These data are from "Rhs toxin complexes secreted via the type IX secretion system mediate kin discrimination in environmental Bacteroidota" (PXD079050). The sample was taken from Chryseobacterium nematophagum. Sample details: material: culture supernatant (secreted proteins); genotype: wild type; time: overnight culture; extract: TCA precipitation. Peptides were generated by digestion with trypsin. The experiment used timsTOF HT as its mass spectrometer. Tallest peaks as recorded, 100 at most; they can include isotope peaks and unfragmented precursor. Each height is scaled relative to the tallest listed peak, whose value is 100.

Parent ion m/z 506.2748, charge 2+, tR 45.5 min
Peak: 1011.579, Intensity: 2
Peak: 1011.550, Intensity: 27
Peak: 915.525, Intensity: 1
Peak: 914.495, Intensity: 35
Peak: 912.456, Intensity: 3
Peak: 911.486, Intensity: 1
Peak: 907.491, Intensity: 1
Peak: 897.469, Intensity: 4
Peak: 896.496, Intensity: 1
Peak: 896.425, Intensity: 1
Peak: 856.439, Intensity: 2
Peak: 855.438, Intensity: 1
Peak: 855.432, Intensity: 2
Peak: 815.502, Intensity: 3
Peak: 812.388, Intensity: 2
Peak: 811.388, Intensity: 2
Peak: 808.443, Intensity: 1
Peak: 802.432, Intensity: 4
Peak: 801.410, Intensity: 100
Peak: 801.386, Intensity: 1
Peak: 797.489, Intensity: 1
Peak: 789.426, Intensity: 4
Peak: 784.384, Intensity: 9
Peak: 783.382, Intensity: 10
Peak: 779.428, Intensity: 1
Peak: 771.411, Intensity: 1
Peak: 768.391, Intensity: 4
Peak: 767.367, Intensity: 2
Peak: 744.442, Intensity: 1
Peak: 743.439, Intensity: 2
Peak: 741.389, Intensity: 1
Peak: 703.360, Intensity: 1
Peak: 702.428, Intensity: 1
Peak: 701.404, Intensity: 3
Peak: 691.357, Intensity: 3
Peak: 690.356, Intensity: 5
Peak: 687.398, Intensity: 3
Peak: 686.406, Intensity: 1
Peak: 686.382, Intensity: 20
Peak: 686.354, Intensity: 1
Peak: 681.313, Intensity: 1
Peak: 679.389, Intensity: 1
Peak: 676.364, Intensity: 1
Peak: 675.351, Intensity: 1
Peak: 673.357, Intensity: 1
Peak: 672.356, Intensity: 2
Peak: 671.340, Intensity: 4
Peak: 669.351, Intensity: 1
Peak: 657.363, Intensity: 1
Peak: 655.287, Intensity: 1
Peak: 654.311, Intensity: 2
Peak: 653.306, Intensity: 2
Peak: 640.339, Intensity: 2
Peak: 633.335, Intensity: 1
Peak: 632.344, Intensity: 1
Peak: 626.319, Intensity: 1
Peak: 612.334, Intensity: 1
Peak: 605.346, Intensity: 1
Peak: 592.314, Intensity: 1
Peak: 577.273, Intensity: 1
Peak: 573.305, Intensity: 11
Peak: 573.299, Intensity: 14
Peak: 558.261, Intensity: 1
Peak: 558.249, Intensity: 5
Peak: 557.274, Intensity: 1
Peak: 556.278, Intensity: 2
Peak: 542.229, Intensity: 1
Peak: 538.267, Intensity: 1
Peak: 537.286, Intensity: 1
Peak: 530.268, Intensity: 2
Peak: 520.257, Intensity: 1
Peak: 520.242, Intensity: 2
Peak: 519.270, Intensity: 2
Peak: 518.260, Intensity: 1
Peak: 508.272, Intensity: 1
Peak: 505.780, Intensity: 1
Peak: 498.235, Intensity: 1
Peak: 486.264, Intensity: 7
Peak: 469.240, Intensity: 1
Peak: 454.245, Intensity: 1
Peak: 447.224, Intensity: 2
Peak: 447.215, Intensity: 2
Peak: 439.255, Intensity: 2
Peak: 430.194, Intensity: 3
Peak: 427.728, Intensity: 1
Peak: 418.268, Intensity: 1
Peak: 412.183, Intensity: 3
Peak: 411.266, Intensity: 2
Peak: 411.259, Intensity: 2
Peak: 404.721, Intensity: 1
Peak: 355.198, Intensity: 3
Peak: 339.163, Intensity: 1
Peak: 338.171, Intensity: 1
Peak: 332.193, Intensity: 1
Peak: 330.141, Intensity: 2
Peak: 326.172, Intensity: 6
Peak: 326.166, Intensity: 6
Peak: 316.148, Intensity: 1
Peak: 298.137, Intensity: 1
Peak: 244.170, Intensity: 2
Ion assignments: y2 = 244.17 | y4 = 486.26 | y5 = 573.30 | y6 = 686.38 | y7 = 801.41 | y8 = 914.50 | b3 = 326.17 | b4 = 439.26 | b6 = 640.34 | b7 = 768.39 | y3-17 = 355.20 | y4-17 = 469.24 | y5-17 = 556.28 | y6-17 = 669.35 | y8-18 = 896.50 | y8-17 = 897.47 | b5-18 = 508.27 | a4 = 411.26 | a6 = 612.33 | prec = 1011.55 | internal DIS-18 = 298.14 | internal DIS = 316.15 | internal SNQ = 330.14 | internal DISN = 430.19
Candidate: PIDISNQPK
Match probability: 0.85
Close rivals: PIDLSNQPK, probability 0.10
Mass alone cannot separate the I and L versions.
Modified residues: none
Precursor mass error: -4.6 ppm
Order not shown by the fragments: P8-K9